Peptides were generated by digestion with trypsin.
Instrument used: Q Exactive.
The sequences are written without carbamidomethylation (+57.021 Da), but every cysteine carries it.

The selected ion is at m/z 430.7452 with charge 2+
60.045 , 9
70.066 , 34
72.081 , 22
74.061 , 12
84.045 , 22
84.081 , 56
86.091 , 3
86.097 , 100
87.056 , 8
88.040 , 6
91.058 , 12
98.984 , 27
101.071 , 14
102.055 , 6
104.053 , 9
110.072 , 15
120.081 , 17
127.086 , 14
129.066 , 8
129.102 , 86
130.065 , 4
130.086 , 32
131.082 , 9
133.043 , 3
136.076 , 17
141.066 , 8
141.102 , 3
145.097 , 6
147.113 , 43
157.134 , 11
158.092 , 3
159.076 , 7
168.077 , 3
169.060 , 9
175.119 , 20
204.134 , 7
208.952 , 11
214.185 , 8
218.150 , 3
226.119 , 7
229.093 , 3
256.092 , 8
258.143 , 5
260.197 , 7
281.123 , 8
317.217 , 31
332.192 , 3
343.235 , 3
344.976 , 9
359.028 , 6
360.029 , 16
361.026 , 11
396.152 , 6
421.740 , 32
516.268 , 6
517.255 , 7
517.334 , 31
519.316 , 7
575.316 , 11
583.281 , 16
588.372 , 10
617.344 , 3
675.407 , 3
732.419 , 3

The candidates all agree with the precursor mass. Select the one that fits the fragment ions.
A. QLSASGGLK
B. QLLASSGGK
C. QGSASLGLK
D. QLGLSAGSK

Option C. The counts of b and y ions that match are 4 for A, 3 for B, 7 for C and 2 for D.

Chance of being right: 99%
Peaks accounted for: 86.097 (immonium L/I), 129.102 (y1-H2O+), 84.081 (immonium K-NH3), 147.113 (y1+), 130.086 (y1-NH3+), 421.740 (parent-H2O++), 317.217 (y3+), 517.334 (y5+), 84.045 (immonium Q-NH3), 583.281 (b7-H2O+), 101.071 (a1+), 588.372 (y6+), 169.060 (b2-NH3+), 60.045 (immonium S), 256.092 (b3-NH3+), 260.197 (y2+), 258.143 (internal-SLG), 732.419 (y8+), 168.077 (b2-H2O+), 675.407 (y7+), 158.092 (a2+)